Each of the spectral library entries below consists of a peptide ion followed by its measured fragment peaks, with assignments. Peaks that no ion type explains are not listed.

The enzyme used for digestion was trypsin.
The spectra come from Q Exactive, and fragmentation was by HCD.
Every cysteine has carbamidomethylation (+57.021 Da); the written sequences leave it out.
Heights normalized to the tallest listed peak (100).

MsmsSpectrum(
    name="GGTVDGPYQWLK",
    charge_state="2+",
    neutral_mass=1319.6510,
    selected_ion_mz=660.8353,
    data=[(129.103,100,"y1-H2O"),(147.113,84,"y1"),(216.098,70,"b3"),(198.088,65,"b3-H2O"),(136.076,65,"immonium Y"),(1006.500,53,"y8"),(446.277,46,"y3"),(130.087,45,"y1-NH3"),(891.474,43,"y7"),(260.197,36,"y2"),(389.183,30,"internal PYQ"),(159.092,24,"immonium W"),(297.156,22,"b4-H2O"),(101.072,21,"immonium Q"),(188.103,20,"a3"),(557.308,16,"y4-NH3"),(574.335,16,"y4"),(446.206,14,"internal GPYQ"),(834.452,14,"y6"),(412.183,10,"b5-H2O")]
)
Probability: 0.99

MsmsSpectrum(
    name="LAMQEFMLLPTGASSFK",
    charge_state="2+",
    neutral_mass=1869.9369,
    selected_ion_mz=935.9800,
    data=[(794.405,100,"y8"),(907.489,32,"y9"),(260.107,21,"internal MQ"),(1020.574,17,"y10"),(468.246,16,"y4"),(185.129,15,"b2"),(596.305,15,"y6"),(258.109,14,"internal QE"),(1151.615,13,"y11"),(389.150,11,"internal MQE"),(1298.683,10,"y12"),(405.177,9,"internal QEF"),(776.395,9,"y8-H2O"),(327.167,9,"internal PTGA"),(381.214,8,"y3"),(697.353,7,"y7"),(157.134,6,"a2"),(408.160,6,"internal EFM"),(129.103,6,"y1-H2O"),(1427.725,6,"y13"),(414.199,6,"internal PTGAS"),(279.117,6,"internal FM"),(392.201,6,"internal FML"),(501.232,5,"internal PTGASS"),(294.182,5,"y2"),(460.188,5,"internal AMQE"),(147.113,5,"y1"),(277.119,5,"internal EF"),(331.144,5,"internal AMQ"),(539.284,4,"y5"),(573.273,4,"b5"),(536.218,4,"internal MQEF"),(256.130,4,"internal PTG"),(316.169,4,"b3"),(230.114,4,"internal TGA"),(889.479,4,"y9-H2O"),(203.085,4,"internal AM"),(199.108,3,"internal PT"),(444.229,3,"b4"),(521.242,3,"internal EFML"),(240.098,3,"internal QE-H2O"),(245.132,3,"internal ML")]
)
Probability: 0.99